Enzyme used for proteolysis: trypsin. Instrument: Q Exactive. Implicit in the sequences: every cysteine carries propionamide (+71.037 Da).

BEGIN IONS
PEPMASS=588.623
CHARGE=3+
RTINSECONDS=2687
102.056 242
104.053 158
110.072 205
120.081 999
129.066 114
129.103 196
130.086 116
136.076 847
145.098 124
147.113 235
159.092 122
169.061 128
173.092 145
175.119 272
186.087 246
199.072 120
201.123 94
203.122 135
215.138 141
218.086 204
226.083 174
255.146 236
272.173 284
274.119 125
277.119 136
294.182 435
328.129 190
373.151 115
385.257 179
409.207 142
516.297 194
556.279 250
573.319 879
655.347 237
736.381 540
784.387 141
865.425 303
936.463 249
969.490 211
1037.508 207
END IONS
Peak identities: 175.119 y1, 272.173 y2, 385.257 y3, 516.297 y4, 573.319 y5, 736.381 y6, 865.425 y7, 936.463 y8, 1037.508 y9, 186.087 b2, 255.146 y2-NH3, 169.061 b2-NH3, 226.083 b3-NH3, 145.098 internal TA-CO, 173.092 internal TA, 215.138 internal IT, 102.056 imm(E), 104.053 imm(M), 136.076 imm(Y), 159.092 imm(W)
Best hit: GQGQGWITAEYGMLPR (almost certain, 99%)
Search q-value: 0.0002